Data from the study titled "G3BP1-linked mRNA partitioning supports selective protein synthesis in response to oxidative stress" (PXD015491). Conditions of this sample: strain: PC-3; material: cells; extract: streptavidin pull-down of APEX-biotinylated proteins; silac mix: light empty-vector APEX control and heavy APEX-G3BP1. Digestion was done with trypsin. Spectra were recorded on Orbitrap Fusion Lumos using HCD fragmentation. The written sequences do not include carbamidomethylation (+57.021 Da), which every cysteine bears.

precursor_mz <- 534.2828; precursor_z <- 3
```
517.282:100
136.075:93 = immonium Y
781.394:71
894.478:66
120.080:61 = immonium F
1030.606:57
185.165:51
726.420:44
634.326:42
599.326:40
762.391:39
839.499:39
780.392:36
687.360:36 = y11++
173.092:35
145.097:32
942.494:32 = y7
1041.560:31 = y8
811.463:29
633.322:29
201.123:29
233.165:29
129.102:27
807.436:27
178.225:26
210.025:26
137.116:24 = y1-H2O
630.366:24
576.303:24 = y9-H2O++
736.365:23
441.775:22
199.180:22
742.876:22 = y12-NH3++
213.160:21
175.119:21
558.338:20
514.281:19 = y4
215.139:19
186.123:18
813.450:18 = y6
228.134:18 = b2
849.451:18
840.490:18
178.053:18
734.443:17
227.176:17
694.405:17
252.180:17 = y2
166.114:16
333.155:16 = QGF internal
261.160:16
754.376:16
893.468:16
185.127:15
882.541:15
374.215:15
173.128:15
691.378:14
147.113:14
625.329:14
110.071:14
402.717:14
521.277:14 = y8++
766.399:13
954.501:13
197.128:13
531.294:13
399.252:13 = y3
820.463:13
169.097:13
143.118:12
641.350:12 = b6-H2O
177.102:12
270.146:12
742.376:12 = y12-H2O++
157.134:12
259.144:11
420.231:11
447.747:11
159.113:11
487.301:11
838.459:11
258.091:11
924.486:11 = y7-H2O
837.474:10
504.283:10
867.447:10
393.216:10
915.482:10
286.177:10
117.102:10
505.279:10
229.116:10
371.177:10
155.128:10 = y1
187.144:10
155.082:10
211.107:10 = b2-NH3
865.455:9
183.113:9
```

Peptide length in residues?
13 amino acid residues.

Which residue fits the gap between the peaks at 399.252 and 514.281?
The two peaks differ by 115.029; this matches aspartate (D), residue mass 115.027.

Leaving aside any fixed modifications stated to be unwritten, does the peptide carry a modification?
Affirmative: a heavy SILAC label on K9 and a heavy SILAC label on K13.

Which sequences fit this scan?
VQGFQVEYK[Label:13C(6)15N(2)]DFPK[Label:13C(6)15N(2)] - 0.99

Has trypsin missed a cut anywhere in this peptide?
None were missed.